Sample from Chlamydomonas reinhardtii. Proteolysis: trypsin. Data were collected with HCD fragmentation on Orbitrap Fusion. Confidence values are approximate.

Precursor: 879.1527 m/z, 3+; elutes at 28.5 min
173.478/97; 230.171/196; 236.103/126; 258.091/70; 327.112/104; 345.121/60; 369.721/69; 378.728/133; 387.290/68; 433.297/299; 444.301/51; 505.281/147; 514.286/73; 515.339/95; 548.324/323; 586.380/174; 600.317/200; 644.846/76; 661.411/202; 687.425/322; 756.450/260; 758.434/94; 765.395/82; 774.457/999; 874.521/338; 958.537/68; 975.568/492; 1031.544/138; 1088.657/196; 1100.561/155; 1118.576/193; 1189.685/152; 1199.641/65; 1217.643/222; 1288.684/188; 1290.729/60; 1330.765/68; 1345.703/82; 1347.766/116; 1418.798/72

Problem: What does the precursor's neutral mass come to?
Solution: First m/z − 1.00728, then × 3: 2634.436 Da.

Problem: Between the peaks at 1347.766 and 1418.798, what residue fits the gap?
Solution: A residue mass of 71.037, that of alanine (A), matches the observed gap of 71.032.

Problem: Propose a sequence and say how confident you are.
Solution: {"(tmt)-TLAATSPC(cam)SVAGTTLTVNLD(cam)K(tmt)": "fairly high, 90%"}

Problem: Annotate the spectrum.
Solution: whole tag = 230.171; int(PC(cam)) = 258.091; int(SPC(cam)-18) = 327.112; int(SPC(cam)) = 345.121; b2 = 444.301; b3 = 515.339; y2 = 548.324; b4 = 586.380; y3 = 661.411; b5 = 687.425; b6-18 = 756.450; y4-17 = 758.434; b6 = 774.457; y5 = 874.521; y6-17 = 958.537; y6 = 975.568; b8 = 1031.544; y7 = 1088.657; b9-18 = 1100.561; b9 = 1118.576; y8 = 1189.685; b10-18 = 1199.641; b10 = 1217.643; b11 = 1288.684; y9 = 1290.729; y10-17 = 1330.765; b12 = 1345.703; y10 = 1347.766; y11 = 1418.798

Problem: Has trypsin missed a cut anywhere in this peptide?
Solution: No, none.

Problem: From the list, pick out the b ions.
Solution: b2, b3, b4, b5, b6, b8, b9, b10, b11 and b12.